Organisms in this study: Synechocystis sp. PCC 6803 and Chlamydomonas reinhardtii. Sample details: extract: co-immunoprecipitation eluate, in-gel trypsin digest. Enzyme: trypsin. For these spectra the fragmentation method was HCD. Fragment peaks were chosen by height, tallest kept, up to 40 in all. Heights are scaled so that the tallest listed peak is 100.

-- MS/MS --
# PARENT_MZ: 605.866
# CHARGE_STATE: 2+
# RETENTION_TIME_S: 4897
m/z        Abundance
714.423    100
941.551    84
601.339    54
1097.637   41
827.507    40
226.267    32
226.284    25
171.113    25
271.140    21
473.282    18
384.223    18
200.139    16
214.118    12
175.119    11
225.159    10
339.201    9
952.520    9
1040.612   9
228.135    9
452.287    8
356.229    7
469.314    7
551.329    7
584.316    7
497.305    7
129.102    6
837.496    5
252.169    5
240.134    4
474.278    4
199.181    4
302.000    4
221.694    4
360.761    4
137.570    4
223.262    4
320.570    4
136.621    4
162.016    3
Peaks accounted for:
175.119,y1
473.282,y4
601.339,y5
714.423,y6
827.507,y7
941.551,y8
1040.612,y9
1097.637,y10
171.113,b2
384.223,b4
497.305,b5
584.316,y5-NH3
252.169,b3-H2O
356.229,a4
469.314,a5
200.139,internal NI-CO
214.118,internal VN
228.135,internal NI
271.140,internal GVN
Putative peptide: IGVNIIQNALR - confident
Monoisotopic mass: 1209.7194 Da | From protein: Mitochondrial chaperonin 60 (cpn60C, I2FKQ9) | Position in protein: 467-477 | Organism: Chlamydomonas reinhardtii